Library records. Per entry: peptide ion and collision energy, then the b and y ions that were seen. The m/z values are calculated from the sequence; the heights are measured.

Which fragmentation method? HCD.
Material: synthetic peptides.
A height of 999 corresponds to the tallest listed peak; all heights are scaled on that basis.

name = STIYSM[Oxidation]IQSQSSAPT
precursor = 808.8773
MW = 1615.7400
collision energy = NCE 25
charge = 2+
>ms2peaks
120.07 30 <y1>
217.12 999 <y2>
288.16 60 <y3>
302.17 30 <b3>
462.22 20 <y5>
465.23 30 <b4>
677.31 30 <y7>
699.30 20 <b6>
805.37 20 <y8>
812.39 60 <b7>
940.44 40 <b8>
1155.54 30 <b10>
1242.57 30 <b11>
1400.64 60 <b13>

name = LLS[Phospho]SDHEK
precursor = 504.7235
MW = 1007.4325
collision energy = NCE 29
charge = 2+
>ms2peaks
147.11 270 <y1>
227.18 490 <b2>
276.16 130 <y2>
391.64 70 <y6^2+>
394.17 70 <b3>
413.21 310 <y3>
448.18 90 <y7^2+>
528.24 90 <y4>
596.23 40 <b5>
615.27 280 <y5>
782.27 999 <y6>
895.36 130 <y7>

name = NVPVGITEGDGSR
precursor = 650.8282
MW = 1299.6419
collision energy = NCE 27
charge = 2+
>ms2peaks
214.12 80 <b2>
319.17 20 <y3>
491.22 20 <y5>
544.27 999 <y11^2+>
620.26 20 <y6>
721.31 90 <y7>
834.40 20 <y8>
891.42 140 <y9>
990.49 30 <y10>
1087.54 280 <y11>

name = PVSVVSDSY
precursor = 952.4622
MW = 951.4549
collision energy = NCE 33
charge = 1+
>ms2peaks
182.08 30 <y1>
197.13 340 <b2>
269.11 110 <y2>
284.16 949 <b3>
383.23 999 <b4>
384.14 30 <y3>
471.17 50 <y4>
482.30 280 <b5>
569.33 50 <b6>
570.24 60 <y5>
684.36 140 <b7>
771.39 30 <b8>

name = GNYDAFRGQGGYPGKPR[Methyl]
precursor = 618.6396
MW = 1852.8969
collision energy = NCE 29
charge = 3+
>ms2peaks
172.07 330 <b2>
189.13 30 <y1>
284.68 979 <y5^2+>
286.19 80 <y2>
335.14 70 <b3>
366.21 40 <y6^2+>
414.28 30 <y3>
423.24 40 <y8^2+>
450.16 30 <b4>
471.30 190 <y4>
521.20 20 <b5>
568.36 999 <y5>
593.83 110 <y11^2+>
667.36 280 <y12^2+>
702.88 579 <y13^2+>
731.42 30 <y6>
760.39 999 <y14^2+>
788.44 30 <y7>
824.37 10 <b7>
841.92 669 <y15^2+>
845.46 70 <y8>
881.39 10 <b8>
1009.45 40 <b9>
1030.54 40 <y10>
1123.49 130 <b11>
1286.55 130 <b12>

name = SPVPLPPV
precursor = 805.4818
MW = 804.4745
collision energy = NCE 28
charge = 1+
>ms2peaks
185.09 20 <b2>
215.14 40 <y2>
284.16 70 <b3>
312.19 999 <y3>
381.21 90 <b4>
494.30 170 <b5>
522.33 180 <y5>
591.35 30 <b6>
621.40 20 <y6>

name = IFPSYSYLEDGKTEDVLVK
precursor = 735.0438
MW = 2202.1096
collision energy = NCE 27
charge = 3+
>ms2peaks
147.11 70 <y1>
246.18 70 <y2>
261.16 190 <b2>
359.27 30 <y3>
458.33 60 <y4>
494.79 70 <y9^2+>
552.30 20 <y10^2+>
573.36 10 <y5>
616.82 20 <y11^2+>
673.36 30 <y12^2+>
695.34 20 <b6>
751.36 10 <b13^2+>
754.90 60 <y13^2+>
798.41 120 <y14^2+>
803.45 60 <y7>
858.40 20 <b7>
879.94 210 <y15^2+>
923.46 290 <y16^2+>
931.55 10 <y8>
971.99 999 <y17^2+>
988.57 50 <y9>
1045.52 40 <y18^2+>
1100.53 10 <b9>
1103.59 50 <y10>
1232.64 50 <y11>
1345.72 50 <y12>
1508.78 10 <y13>

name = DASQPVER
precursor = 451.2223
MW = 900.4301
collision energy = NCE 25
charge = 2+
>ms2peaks
175.12 80 <y1>
187.07 210 <b2>
274.10 80 <b3>
304.16 30 <y2>
358.19 80 <y6^2+>
402.16 30 <b4>
403.23 20 <y3>
500.28 999 <y4>
628.34 120 <y5>
715.37 290 <y6>

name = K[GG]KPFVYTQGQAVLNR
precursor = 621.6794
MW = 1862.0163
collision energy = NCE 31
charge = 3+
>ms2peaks
175.12 70 <y1>
289.16 110 <y2>
350.71 10 <y6^2+>
357.72 40 <b5^2+>
371.24 180 <b2>
402.25 290 <y3>
439.25 70 <b6^2+>
443.25 20 <y8^2+>
489.77 110 <b7^2+>
493.77 30 <y9^2+>
501.31 340 <y4>
553.80 40 <b8^2+>
572.35 539 <y5>
582.31 60 <b9^2+>
615.36 70 <b4>
646.34 40 <b10^2+>
681.86 40 <b11^2+>
700.41 250 <y6>
714.43 340 <b5>
746.90 10 <y13^2+>
757.43 999 <y7>
877.49 230 <b6>
885.49 330 <y8>
978.54 100 <b7>
986.54 210 <y9>
1106.60 30 <b8>
1149.60 60 <y10>
1163.62 30 <b9>